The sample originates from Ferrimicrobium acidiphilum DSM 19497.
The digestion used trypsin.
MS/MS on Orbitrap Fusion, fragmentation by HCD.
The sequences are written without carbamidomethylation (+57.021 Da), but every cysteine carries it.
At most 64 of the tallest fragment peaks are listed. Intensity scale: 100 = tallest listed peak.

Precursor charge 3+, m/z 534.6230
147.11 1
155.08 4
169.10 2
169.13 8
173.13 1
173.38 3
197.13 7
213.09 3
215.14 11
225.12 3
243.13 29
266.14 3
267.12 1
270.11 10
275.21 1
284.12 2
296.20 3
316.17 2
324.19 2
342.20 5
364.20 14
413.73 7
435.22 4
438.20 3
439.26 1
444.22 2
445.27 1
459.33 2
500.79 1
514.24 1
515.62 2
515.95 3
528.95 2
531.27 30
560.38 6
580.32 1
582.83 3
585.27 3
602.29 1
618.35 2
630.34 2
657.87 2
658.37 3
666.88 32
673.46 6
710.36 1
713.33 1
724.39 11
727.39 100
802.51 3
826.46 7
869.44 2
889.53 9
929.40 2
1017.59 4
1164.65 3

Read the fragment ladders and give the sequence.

Since the precursor at m/z 534.6230 has charge 3+, its neutral mass is 1600.847 Da.

Start at 19.018 (water plus a proton) and follow the y series from the C-terminus:
y1 147.11: +128.09 = K
y2 275.21: +128.10 = K
y4 459.33: +184.12 = possibly A + L/I
y5 560.38: +101.05 = T
y6 673.46: +113.08 = L/I
y7 802.51: +129.05 = E
y8 889.53: +87.02 = S
y9 1017.59: +128.06 = Q
y10 1164.65: +147.06 = F
Spacing between the final y ion and MH+: 437.20 = an open gap

b ions, from the N-terminus, starting at a proton (1.007):
b2 155.08: +154.07 = possibly G + P
b3 270.11: +115.03 = D
b5 438.20: +168.09 = possibly A + P
b6 585.27: +147.07 = F
b7 713.33: +128.06 = Q
b9 929.40: +216.07 = possibly D + T, or E + S

That gives <gap 154.07>D<gap 168.09>FQSELT<gap 184.12>KK; these steps do not settle the rest. Each L may be isoleucine.

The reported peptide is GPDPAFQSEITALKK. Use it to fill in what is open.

- GP: calculated 154.074, observed 154.07
- PA: calculated 168.090, observed 168.09
- AL: calculated 184.121, observed 184.12
The peptide's calculated mass is 1600.846 Da.

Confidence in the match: very high, 99%
Identified fragments: {"666.88": "y12 2+", "724.39": "y13 2+", "270.11": "b3", "889.53": "y8", "673.46": "y6", "560.38": "y5", "155.08": "b2", "1017.59": "y9", "585.27": "b6", "438.20": "b5", "1164.65": "y10", "582.83": "y10 2+", "515.95": "y14 3+ 13C", "802.51": "y7", "658.37": "y12-NH3 2+", "929.40": "b9", "515.62": "y14 3+", "657.87": "y12-H2O 2+", "459.33": "y4", "618.35": "y11 2+", "444.22": "internal PAFQ", "528.95": "p-NH3 3+", "316.17": "internal PAF", "284.12": "internal DPA", "147.11": "y1", "445.27": "y8 2+", "713.33": "b7", "500.79": "y9-NH3 2+", "275.21": "y2"}